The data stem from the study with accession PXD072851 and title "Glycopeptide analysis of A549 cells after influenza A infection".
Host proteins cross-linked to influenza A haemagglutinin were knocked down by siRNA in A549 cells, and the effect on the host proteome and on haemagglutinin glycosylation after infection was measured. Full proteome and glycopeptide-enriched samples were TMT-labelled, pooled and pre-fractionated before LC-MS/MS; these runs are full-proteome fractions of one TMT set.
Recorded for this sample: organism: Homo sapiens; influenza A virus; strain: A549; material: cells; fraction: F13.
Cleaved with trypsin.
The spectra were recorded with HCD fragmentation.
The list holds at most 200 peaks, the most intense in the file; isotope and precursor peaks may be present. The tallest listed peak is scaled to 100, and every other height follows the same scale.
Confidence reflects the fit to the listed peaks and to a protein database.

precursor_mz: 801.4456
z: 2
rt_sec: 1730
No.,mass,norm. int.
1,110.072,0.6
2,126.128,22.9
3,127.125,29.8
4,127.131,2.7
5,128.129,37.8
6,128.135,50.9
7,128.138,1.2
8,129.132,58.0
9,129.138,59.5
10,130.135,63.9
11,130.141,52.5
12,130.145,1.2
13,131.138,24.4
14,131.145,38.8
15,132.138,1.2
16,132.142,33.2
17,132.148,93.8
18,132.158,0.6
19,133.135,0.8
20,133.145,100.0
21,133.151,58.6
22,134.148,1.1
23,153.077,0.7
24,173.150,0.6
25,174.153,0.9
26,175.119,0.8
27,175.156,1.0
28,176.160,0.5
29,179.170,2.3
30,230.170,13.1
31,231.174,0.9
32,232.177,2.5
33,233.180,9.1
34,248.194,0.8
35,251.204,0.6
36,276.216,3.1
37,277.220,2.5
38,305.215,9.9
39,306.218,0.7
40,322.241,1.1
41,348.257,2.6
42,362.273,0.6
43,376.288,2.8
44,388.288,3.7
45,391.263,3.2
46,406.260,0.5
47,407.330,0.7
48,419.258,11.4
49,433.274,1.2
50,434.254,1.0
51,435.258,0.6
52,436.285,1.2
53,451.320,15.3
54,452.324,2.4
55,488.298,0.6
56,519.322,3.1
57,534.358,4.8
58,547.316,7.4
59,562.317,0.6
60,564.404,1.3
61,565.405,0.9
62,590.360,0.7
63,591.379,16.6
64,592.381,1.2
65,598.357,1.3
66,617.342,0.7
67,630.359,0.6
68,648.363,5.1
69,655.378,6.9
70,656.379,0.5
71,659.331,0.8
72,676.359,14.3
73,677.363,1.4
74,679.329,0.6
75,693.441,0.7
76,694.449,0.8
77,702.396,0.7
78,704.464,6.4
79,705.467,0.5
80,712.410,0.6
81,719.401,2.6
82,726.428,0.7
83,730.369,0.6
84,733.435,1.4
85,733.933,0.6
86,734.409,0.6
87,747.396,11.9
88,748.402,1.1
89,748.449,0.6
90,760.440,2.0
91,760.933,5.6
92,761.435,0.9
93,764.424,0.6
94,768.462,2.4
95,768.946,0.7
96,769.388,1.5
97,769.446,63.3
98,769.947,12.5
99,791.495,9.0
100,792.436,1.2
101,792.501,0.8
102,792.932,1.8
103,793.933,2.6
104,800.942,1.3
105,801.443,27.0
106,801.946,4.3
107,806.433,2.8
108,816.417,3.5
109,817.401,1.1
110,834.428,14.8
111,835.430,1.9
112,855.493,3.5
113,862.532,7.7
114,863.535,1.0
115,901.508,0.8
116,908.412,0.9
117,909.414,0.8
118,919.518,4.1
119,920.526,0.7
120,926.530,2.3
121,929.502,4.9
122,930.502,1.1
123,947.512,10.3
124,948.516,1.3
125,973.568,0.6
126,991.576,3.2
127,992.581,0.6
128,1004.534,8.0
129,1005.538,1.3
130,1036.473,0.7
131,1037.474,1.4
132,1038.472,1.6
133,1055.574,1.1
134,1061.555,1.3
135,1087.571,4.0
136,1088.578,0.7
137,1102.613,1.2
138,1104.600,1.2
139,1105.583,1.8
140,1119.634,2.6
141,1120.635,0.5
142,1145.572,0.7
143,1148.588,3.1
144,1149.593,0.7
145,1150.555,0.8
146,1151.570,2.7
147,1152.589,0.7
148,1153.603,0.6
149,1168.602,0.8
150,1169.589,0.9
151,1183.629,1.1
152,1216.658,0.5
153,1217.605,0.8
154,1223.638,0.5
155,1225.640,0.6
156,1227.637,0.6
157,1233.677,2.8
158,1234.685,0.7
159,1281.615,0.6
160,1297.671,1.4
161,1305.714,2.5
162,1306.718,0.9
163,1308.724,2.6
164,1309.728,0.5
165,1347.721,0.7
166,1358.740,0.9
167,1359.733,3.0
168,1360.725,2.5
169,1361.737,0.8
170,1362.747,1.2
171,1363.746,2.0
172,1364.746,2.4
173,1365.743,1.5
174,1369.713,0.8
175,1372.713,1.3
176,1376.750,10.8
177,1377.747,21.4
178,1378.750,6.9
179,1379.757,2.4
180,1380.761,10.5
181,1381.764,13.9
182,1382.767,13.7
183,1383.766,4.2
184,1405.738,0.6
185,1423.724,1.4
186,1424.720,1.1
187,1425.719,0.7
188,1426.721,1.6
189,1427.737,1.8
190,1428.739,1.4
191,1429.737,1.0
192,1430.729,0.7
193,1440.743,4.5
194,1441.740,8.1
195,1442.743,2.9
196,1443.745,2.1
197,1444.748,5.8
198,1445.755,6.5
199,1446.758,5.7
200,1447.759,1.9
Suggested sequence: [TMTpro]-NQEASLGM[Oxidation]K[TMTpro]
Posterior probability: 99%
Modified residues: a TMTpro tag on the N-terminus, oxidation on M8 and a TMTpro tag on K9; Formula: C55[13C]14H118N14[15N]4O22S; Theoretical neutral mass: 1600.8740 Da; Backbone bonds with an ion: 8 of 8; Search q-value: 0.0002; Source protein: SPATS2-like protein (SPATS2L, Q9NUQ6); Protein positions: 489-497; Taxon: Homo sapiens; Precursor neutral mass: 1600.877 Da
Peak labels: 451.320 = y1, 598.357 = y2, 655.378 = y3, 768.462 = y4, 855.493 = y5, 926.530 = y6, 1055.574 = y7, 1183.629 = y8, 419.258 = b1, 547.316 = b2, 676.359 = b3, 747.396 = b4, 834.428 = b5, 947.512 = b6, 1004.534 = b7, 1151.570 = b8, 534.358 = y2-CH4SO, 591.379 = y3-CH4SO, 704.464 = y4-CH4SO, 791.495 = y5-CH4SO, 862.532 = y6-CH4SO, 991.576 = y7-CH4SO, 1119.634 = y8-CH4SO, 659.331 = b3-NH3, 730.369 = b4-NH3, 816.417 = b5-H2O, 817.401 = b5-NH3, 929.502 = b6-H2O, 1087.571 = b8-CH4SO, 391.263 = a1, 519.322 = a2, 648.363 = a3, 719.401 = a4, 806.433 = a5, 919.518 = a6, 769.446 = parent-CH4SO(2+), 792.436 = parent-H2O(2+), 792.932 = parent-NH3(2+), 801.443 = parent(2+), 305.215 = intact tag, 126.128 = reporter ion, 127.125 = reporter ion, 127.131 = reporter ion, 128.129 = reporter ion, 128.135 = reporter ion, 128.138 = reporter ion, 129.132 = reporter ion, 129.138 = reporter ion, 130.135 = reporter ion, 130.141 = reporter ion, 130.145 = reporter ion, 131.138 = reporter ion, 131.145 = reporter ion, 132.138 = reporter ion, 132.142 = reporter ion, 132.148 = reporter ion, 133.145 = reporter ion, 133.151 = reporter ion, 134.148 = reporter ion, 306.218 = intact tag iso1, 452.324 = y1 iso1, 592.381 = y3-CH4SO iso1, 656.379 = y3 iso1, 677.363 = b3 iso1, 705.467 = y4-CH4SO iso1, 748.402 = b4 iso1, 769.947 = parent-CH4SO(2+) iso1, 792.501 = y5-CH4SO iso1, 801.946 = parent(2+) iso1, 835.430 = b5 iso1, 863.535 = y6-CH4SO iso1, 920.526 = a6 iso1, 930.502 = b6-H2O iso1, 948.516 = b6 iso1, 992.581 = y7-CH4SO iso1, 1005.538 = b7 iso1, 1088.578 = b8-CH4SO iso1, 1120.635 = y8-CH4SO iso1